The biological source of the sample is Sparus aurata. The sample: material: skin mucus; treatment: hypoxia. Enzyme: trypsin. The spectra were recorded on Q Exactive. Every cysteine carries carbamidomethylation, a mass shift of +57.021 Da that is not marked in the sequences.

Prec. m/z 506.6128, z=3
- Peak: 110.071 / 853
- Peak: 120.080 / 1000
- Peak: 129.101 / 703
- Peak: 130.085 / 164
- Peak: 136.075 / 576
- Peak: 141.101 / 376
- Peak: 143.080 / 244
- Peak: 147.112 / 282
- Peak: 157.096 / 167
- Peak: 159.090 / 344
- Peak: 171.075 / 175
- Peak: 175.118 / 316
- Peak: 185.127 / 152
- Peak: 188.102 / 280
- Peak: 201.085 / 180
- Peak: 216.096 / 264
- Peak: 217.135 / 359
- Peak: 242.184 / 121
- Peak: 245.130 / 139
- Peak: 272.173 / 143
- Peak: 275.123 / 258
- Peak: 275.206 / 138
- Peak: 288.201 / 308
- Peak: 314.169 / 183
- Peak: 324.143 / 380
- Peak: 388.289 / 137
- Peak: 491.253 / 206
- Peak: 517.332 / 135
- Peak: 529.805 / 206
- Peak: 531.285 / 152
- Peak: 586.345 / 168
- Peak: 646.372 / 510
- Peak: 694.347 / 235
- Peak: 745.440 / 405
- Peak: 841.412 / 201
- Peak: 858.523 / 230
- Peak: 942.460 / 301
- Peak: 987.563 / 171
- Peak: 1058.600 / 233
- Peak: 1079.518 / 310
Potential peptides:
1. NTMLAELVEELKK (confident, 99%)
Modifications: none; Elemental formula: C66H116N16O22S; Calculated mass: 1516.8171 Da; Precursor error: -0.3 ppm; Cleavages seen: 11 of 12; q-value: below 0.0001; Observed mass: 1516.817 Da; Order not fixed by the main ion series: N1-T2
Explained peaks: {"129.101": "y1-H2O", "130.085": "y1-NH3", "147.112": "y1", "188.102": "a2", "216.096": "b2", "275.206": "y2", "314.169": "internal LAE", "388.289": "y3", "517.332": "y4", "529.805": "y9 2+", "586.345": "y10 2+", "646.372": "y5", "745.440": "y6", "858.523": "y7", "987.563": "y8", "1058.600": "y9"}